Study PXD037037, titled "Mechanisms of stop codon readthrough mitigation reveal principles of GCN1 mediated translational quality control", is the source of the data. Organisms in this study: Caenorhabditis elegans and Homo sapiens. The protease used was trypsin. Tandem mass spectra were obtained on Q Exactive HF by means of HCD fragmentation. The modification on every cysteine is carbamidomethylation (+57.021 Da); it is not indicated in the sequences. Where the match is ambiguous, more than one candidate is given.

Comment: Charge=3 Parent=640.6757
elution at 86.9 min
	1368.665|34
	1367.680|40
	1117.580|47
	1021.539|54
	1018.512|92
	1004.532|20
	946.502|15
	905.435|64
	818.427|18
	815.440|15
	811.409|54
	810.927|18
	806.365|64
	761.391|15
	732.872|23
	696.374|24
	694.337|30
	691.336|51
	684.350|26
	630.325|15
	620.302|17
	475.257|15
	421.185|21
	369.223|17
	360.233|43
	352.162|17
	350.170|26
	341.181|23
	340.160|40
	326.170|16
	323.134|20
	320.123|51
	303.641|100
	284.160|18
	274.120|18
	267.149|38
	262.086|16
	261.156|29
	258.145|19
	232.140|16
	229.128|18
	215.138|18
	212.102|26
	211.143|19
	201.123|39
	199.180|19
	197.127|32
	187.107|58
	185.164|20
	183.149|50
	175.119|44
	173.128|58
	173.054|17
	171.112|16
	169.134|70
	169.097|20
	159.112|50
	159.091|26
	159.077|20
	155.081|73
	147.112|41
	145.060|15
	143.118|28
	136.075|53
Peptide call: VSLGPVSYVLVDSEDGRK
Match probability: 0.99
Next best: none close
Chemical formula: C84H138N22O29; Calculated monoisotopic mass: 1919.0000 Da; Protein: Paraneoplastic antigen-like protein 8A (PNMA8A, Q86V59); Protein positions: 367-384; Protein's organism: Homo sapiens; Observed mass: 1919.005 Da; Order not shown by the fragments: V1-S2, G4-V6, S7-Y8, S13-E14, G16-R17
Ion assignments: y1 +K at 147.112; y3 +GR at 360.233; y4 +D at 475.257; y6 +SE at 691.336; y7 +D at 806.365; y8 +V at 905.435; y9 +L at 1018.512; y10 +V at 1117.580; y12 +SY at 1367.680; y12^2+ at 684.350; y15^2+ +GPV at 810.927; b2 +VS at 187.107; y4-H2O^2+ at 229.128; b2-H2O at 169.097; a2 at 159.112; internal SLG at 258.145; internal PVS at 284.160; internal GPVS at 341.181; internal VSY at 350.170; imm Y at 136.075